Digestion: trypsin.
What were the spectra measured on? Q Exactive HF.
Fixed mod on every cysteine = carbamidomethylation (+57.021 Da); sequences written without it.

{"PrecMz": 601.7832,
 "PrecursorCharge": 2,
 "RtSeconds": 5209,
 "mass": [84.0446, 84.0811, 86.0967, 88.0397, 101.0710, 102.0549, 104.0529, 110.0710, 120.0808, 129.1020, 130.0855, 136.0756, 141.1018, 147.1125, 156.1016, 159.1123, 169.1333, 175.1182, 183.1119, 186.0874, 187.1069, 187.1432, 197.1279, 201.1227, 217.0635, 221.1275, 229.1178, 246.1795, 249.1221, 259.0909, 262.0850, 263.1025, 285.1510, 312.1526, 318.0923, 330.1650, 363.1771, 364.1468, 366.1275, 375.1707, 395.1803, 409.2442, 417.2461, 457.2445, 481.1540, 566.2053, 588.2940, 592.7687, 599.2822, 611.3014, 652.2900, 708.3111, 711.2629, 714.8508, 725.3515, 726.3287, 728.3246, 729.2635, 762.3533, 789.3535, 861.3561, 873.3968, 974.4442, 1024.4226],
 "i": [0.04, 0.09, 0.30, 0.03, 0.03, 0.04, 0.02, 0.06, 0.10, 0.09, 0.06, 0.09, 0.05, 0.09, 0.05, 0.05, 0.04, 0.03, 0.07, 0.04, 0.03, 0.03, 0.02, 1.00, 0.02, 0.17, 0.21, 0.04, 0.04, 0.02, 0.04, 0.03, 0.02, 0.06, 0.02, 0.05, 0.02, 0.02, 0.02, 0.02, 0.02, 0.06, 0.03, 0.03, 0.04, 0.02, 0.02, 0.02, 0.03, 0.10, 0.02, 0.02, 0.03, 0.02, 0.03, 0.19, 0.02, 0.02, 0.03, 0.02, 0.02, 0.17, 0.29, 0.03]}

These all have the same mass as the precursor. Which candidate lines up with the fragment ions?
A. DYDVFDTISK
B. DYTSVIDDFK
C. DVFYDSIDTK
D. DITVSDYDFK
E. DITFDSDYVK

Candidate E.

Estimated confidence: firm
What each peak is: 84.0811 is imm. K-NH3, 86.0967 is imm. L/I, 88.0397 is a1, 120.0808 is imm. F, 129.1020 is y1-H2O, 130.0855 is y1-NH3, 136.0756 is imm. Y, 147.1125 is y1, 201.1227 is a2, 221.1275 is int TF-CO, 229.1178 is b2, 246.1795 is y2, 249.1221 is int TF, 263.1025 is int FD, 312.1526 is b3-H2O, 318.0923 is int DSD, 330.1650 is b3, 364.1468 is int TFD, 366.1275 is int SDY, 409.2442 is y3, 481.1540 is int DSDY, 611.3014 is y5, 708.3111 is y6-H2O, 726.3287 is y6, 873.3968 is y7, 974.4442 is y8